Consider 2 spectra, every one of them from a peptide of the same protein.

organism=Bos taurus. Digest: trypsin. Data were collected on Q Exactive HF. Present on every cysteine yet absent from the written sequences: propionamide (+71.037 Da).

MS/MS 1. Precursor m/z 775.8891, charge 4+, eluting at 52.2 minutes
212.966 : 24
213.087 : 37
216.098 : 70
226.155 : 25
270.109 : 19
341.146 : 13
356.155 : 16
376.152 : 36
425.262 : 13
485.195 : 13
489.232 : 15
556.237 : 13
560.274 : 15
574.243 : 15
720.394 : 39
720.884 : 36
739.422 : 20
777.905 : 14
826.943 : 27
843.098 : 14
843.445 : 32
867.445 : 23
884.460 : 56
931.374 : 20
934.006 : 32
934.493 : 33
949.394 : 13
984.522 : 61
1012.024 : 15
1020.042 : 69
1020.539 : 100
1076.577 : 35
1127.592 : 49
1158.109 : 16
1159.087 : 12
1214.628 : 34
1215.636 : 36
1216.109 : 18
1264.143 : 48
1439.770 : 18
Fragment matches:
425.262 y3 +IHR
739.422 y6 +SQV
1127.592 y9 +PQY
1214.628 y10 +S
1439.770 y12 +PK
720.394 y12²⁺
826.943 y14²⁺ +VN
884.460 y15²⁺ +D
934.006 y16²⁺ +V
984.522 y17²⁺ +T
1020.042 y18²⁺ +A
1076.577 y19²⁺ +L
1158.109 y20²⁺ +Y
1215.636 y21²⁺ +D
1264.143 y22²⁺ +P
843.098 y22³⁺
216.098 b2 +NT
574.243 b6
949.394 b9 +PDY
356.155 b4-H2O
485.195 b5-H2O
556.237 b6-H2O
931.374 b9-H2O
213.087 int PD
226.155 int PK
376.152 int PDY
489.232 int PDYL
560.274 int PDYLA
1020.539 y18²⁺+i
Assignment: NTGTEAPDYLATVDVNPKSPQYSQVIHR
How sure: 99%
Could also be: none found

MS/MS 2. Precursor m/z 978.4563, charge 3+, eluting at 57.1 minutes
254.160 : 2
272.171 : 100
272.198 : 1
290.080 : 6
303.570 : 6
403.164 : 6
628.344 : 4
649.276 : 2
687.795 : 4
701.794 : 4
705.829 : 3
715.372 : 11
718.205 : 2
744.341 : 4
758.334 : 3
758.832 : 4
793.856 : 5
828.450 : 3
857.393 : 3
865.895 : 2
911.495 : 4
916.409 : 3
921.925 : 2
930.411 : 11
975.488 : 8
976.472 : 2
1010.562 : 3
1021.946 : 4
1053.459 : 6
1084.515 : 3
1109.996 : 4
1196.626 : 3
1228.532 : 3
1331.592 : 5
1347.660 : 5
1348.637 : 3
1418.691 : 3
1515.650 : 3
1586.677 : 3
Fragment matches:
272.171 y2 +PR
628.344 y6
715.372 y7 +S
828.450 y8 +I
975.488 y9 +M[+15.9949]
1347.660 y13
1418.691 y14 +A
1084.515 y20²⁺
290.080 b2 +CD
403.164 b3 +L
1228.532 b10
701.794 b11²⁺ +C
1515.650 b12 +L
758.334 b12²⁺
793.856 b13²⁺ +A
865.895 b15²⁺ +SG
930.411 b16²⁺ +E
1053.459 b18²⁺ +VM[+15.9949]
1109.996 b19²⁺ +I
1331.592 b24²⁺
254.160 y2-H2O
911.495 y9-CH4SO
1010.562 y10-CH4SO
1196.626 y12-CH4SO
758.832 b12²⁺+i
Assignment: CDLSYLHTSHCLASGEVM[+15.9949]ISALGDPR
How sure: 99%
Could also be: none found

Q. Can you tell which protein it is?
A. Methanethiol oxidase (SELENBP1, Q2KJ32).

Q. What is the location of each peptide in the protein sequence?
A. NTGTEAPDYLATVDVNPKSPQYSQVIHR (35-62), CDLSYLHTSHCLASGEVMISALGDPR (131-156).

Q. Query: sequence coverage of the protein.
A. The sequence coverage is 54 of 472 residues, equal to 11%.